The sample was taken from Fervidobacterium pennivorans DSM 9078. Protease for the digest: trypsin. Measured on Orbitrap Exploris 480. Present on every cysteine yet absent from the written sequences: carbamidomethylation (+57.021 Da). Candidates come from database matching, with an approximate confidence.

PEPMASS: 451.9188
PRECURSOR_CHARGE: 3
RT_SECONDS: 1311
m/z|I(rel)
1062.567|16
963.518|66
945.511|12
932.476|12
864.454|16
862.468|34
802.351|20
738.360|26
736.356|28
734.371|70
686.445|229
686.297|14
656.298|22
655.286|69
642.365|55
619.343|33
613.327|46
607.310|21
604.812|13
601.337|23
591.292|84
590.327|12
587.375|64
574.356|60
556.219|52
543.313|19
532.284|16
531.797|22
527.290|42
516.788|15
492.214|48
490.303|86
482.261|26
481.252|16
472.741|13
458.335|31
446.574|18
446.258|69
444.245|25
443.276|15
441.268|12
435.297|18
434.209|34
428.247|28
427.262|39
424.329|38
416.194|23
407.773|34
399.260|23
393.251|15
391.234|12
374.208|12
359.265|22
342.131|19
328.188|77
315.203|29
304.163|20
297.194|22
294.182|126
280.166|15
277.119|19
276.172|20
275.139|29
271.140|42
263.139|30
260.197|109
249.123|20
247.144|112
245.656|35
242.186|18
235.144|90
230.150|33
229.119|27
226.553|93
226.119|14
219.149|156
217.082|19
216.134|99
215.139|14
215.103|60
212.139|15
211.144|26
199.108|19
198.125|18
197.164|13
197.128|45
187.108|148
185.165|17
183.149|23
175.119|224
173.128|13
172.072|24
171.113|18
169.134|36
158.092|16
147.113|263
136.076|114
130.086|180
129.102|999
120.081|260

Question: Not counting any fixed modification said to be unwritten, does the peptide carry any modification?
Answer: No modifications to list.

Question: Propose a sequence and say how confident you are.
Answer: KYVTKDEPVFK
How sure: very high

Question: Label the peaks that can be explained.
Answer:
m/z 129.102: y1-H2O
m/z 147.113: y1
m/z 120.081: imm. F
m/z 130.086: y1-NH3
m/z 294.182: y2
m/z 136.076: imm. Y
m/z 490.303: y4
m/z 734.371: y6
m/z 963.518: y8
m/z 613.327: y10^2
m/z 197.128: y3^2
m/z 245.656: y4^2
m/z 862.468: y7
m/z 619.343: y5
m/z 275.139: b2-NH3
m/z 482.261: y8^2
m/z 601.337: y5-H2O
m/z 531.797: y9^2
m/z 276.172: y2-H2O
m/z 342.131: DEP internal
m/z 481.252: b8^2
m/z 864.454: b7
m/z 393.251: y3
m/z 472.741: b8-NH3^2
m/z 604.812: y10-NH3^2
m/z 391.234: b3
m/z 945.511: y8-H2O
m/z 374.208: b3-NH3
Looks chimeric with: SKVEVVIK, charge 2, m/z 451.29; its peaks: b2 216.134, y2 260.197, b3 315.203, y3 359.265, b4 444.245, y4 458.335, b5 543.313, y5 587.375, y6 686.445